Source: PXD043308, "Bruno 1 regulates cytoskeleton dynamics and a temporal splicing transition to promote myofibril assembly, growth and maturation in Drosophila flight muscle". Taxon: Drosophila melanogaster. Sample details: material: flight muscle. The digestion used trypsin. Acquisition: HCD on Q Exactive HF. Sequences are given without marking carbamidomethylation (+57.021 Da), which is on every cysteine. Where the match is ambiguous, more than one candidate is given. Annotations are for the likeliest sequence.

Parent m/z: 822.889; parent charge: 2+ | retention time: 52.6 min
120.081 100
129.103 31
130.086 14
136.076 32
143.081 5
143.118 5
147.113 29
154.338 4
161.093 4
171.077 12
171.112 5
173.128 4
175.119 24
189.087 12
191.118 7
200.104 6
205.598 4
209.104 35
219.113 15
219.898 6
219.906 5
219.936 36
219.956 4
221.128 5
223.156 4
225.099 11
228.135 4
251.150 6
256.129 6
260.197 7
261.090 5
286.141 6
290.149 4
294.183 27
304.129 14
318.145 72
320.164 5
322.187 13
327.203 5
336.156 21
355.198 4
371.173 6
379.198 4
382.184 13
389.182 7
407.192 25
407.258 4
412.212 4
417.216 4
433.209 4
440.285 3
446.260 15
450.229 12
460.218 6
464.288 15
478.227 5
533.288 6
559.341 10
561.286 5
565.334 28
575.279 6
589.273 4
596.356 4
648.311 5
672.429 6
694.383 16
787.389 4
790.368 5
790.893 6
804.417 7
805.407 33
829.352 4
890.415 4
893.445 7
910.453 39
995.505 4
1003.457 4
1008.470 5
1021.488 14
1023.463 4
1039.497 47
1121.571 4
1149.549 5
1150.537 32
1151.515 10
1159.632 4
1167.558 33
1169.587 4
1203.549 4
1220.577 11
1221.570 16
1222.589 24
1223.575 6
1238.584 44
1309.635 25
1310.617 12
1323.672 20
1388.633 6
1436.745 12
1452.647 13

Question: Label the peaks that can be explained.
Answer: y1 +K 147.113; y2 +F 294.183; y4 +GI 464.288; y5 +T 565.334; y6 +E 694.383; y7++ +E 412.212; y8 +S 910.453; y9 +E 1039.497; y10 +Q 1167.558; y11 +A 1238.584; y12 +A 1309.635; b2 +ST 189.087; b3 +F 336.156; b4 +A 407.192; b5 +A 478.227; y1-H2O 129.103; y1-NH3 130.086; y7-H2O 805.407; y9-H2O 1021.488; y10-H2O 1149.549; y10-NH3 1150.537; y10-H2O++ 575.279; y11-H2O 1220.577; y11-NH3 1221.570; b2-H2O 171.077; b3-H2O 318.145; b4-H2O 389.182; b5-H2O 460.218; a2 161.093; a4 379.198; int(AA) 143.081; int(GI-CO) 143.118; int(GI) 171.112; int(FA-CO) 191.118; int(AQ) 200.104; int(FA) 219.113; int(FAA) 290.149; imm(F) 120.081

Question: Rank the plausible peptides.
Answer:
1. STFAAQESEETGIFK, probability 99%

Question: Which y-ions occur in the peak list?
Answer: y1, y2, y4, y5, y6, y7, y8, y9, y10, y11 and y12.